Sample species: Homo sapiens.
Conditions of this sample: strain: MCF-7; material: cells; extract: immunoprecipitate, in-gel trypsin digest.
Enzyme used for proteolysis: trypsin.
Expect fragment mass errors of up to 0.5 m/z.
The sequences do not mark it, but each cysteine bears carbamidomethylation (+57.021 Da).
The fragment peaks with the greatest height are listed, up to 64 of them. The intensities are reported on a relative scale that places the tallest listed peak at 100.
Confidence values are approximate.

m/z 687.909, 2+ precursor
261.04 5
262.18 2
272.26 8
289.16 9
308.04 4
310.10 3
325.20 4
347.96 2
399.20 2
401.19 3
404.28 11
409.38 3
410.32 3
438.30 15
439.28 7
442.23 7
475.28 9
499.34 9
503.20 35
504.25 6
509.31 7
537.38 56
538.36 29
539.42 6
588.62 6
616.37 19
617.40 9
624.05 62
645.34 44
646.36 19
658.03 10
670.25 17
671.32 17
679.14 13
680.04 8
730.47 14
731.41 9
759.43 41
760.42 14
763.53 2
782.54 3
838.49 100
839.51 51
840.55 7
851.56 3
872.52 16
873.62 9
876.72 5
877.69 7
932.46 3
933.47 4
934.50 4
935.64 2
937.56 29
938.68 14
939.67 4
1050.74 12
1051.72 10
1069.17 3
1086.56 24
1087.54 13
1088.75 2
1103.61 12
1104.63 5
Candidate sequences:
1. GAPVIVPELGK(+42.01)PR | 90%
Modified residues: acetylation on K11 | Chemical formula: C63H107N17O17 | Calculated monoisotopic mass: 1373.8031 Da | Intensity explained: 54% | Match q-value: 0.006 | Protein match: Nuclear receptor corepressor 2 (NCOR2, Q9Y618) | Species: Homo sapiens | Neutral mass: 1373.803 Da
Annotated peaks: y2 = 272.26; b4 = 325.20; b5 = 438.30; y3 = 442.23; y4 = 499.34; b6 = 537.38; b7-H2O = 616.37; b7-H2O M+1 = 617.40; y11++ = 624.05; prec-H2O++ = 679.14; b8 = 763.53; y7 = 838.49; y7 M+1 = 839.51; b10 = 933.47; y8 = 937.56; y8 M+1 = 938.68; y9 = 1050.74; y9 M+1 = 1051.72; b11-NH3 = 1086.56; b11-NH3 M+1 = 1087.54; b11 = 1103.61; b11 M+1 = 1104.63